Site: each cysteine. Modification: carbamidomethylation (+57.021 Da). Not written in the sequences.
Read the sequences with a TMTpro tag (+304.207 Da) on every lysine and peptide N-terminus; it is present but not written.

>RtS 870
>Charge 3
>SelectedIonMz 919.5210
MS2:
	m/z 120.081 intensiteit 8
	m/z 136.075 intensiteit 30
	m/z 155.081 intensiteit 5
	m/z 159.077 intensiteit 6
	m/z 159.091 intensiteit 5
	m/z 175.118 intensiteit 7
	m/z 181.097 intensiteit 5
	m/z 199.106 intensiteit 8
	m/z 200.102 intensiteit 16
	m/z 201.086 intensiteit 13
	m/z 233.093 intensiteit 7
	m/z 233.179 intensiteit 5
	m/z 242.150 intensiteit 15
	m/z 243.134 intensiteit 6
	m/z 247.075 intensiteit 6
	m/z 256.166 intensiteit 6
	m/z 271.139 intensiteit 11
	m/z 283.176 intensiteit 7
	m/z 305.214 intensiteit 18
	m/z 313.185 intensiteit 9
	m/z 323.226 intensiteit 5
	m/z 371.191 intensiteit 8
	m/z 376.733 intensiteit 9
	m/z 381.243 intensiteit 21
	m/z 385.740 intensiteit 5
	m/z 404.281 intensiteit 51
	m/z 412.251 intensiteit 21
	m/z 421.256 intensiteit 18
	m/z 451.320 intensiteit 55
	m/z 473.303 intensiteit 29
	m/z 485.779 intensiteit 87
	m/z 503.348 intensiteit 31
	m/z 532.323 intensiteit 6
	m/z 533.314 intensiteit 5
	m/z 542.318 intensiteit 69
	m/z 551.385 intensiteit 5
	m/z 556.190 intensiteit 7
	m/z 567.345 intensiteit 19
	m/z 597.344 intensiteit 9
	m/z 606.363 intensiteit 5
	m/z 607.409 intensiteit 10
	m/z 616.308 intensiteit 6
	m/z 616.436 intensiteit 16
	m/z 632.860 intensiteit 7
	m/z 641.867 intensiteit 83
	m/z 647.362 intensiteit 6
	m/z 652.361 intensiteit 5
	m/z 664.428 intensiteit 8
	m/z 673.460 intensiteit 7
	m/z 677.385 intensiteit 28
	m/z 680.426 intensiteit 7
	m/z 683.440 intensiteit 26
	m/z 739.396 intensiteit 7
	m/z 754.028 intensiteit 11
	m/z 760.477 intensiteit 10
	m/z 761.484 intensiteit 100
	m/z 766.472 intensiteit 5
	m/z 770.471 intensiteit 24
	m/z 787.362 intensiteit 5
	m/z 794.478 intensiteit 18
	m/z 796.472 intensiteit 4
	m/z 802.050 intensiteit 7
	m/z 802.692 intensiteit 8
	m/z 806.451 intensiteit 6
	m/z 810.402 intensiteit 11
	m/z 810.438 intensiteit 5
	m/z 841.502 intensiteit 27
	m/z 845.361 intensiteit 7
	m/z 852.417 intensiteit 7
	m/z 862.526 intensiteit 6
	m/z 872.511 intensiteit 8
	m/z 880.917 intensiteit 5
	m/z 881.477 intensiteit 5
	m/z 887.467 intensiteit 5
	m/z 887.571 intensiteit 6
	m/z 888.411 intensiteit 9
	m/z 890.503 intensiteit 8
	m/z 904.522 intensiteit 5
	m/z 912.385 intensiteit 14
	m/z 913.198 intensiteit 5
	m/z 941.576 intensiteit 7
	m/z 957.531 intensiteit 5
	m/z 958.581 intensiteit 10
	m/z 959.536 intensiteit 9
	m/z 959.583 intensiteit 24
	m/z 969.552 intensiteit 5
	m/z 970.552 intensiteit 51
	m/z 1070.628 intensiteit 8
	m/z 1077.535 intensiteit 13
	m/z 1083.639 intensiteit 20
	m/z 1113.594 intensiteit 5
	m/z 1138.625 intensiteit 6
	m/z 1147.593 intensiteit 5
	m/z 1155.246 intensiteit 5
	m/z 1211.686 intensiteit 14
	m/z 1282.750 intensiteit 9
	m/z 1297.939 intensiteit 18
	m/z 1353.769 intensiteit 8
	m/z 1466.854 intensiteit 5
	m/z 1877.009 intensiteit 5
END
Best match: PAPLSAELQAALAMEPTPGGVK, 99%
Modified residues: only the fixed ones; Precursor mass error: -1.0 ppm; Backbone bonds with an ion: 15 of 21; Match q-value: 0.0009; Source protein: Diphosphomevalonate decarboxylase (MVD, P53602); Neutral mass: 2755.541 Da; Order not shown by the fragments: P1-A2, P3-L4, A13-E15, G20-V21
Assigned peaks: 256.166 = int(AAL); 271.139 = int(QAA); 305.214 = intact tag; 313.185 = int(LQA); 371.191 = int(ELQ); 381.243 = y5²⁺; 451.320 = y1; 473.303 = b2; 607.409 = y3; 664.428 = y4; 683.440 = b4; 761.484 = y5; 770.471 = b5; 841.502 = b6; 862.526 = y6; 941.576 = y7-H2O; 959.583 = y7; 970.552 = b7; 1083.639 = b8; 1211.686 = b9; 1353.769 = b11; 1466.854 = b12; 1877.009 = b16-H2O

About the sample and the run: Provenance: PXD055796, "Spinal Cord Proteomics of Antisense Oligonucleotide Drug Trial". Origin (species): Homo sapiens. Conditions of this sample: run type: fraction series; material: spinal cord tissue; extract: high-pH reversed-phase peptide fraction; fraction: 06. The proteins were cleaved with trypsin. MS2 spectra: HCD, acquired on Orbitrap Astral.